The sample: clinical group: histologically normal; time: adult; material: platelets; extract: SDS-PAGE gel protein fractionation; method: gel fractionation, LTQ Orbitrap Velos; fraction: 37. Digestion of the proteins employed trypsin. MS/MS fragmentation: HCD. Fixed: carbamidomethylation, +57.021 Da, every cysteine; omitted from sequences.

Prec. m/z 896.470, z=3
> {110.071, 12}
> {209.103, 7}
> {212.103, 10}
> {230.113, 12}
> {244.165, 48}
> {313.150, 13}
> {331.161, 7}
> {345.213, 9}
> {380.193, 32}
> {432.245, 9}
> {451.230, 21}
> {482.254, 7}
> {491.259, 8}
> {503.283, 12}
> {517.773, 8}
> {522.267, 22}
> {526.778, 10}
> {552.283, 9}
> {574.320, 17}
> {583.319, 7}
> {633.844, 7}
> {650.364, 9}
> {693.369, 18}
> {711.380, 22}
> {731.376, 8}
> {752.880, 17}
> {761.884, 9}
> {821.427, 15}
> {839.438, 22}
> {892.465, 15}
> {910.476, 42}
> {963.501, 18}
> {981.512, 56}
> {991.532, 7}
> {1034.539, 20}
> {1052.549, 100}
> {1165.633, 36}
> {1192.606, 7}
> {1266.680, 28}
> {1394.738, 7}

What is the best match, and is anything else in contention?
LEHAAK[Carbamyl]QAAASATQTIAAAQHAASTPK
Match confidence: 95%

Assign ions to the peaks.
| m/z | ion |
|---|---|
| 1052.549 | y11 |
| 981.512 | y10 |
| 244.165 | y2 |
| 910.476 | y9 |
| 1165.633 | y12 |
| 380.193 | b3 |
| 1266.680 | y13 |
| 711.380 | y7 |
| 522.267 | b5 |
| 839.438 | y8 |
| 451.230 | b4 |
| 1034.539 | b10 |
| 693.369 | b6 |
| 963.501 | b9 |
| 574.320 | y6 |
| 752.880 | b15-H2O^2 |
| 821.427 | b7 |
| 892.465 | b8 |
| 313.150 | internal-TQT-H2O |
| 110.071 | immonium H |
| 503.283 | y5 |
| 230.113 | internal-TQ |
| 526.778 | y11^2 |
| 212.103 | internal-TQ-H2O |
| 345.213 | y3 |
| 552.283 | b11-H2O^2 |
| 432.245 | y4 |
| 761.884 | b15^2 |
| 517.773 | b10^2 |
| 491.259 | y10^2 |
| 331.161 | internal-TQT |
| 1394.738 | y14 |
| 209.103 | internal-HA |
| 482.254 | b9^2 |
| 633.844 | y13^2 |
| 1192.606 | b12 |
| 583.319 | y12^2 |

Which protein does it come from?
Talin-1 (TLN1, Q9Y490), residues 917 to 943.

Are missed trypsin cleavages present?
None present.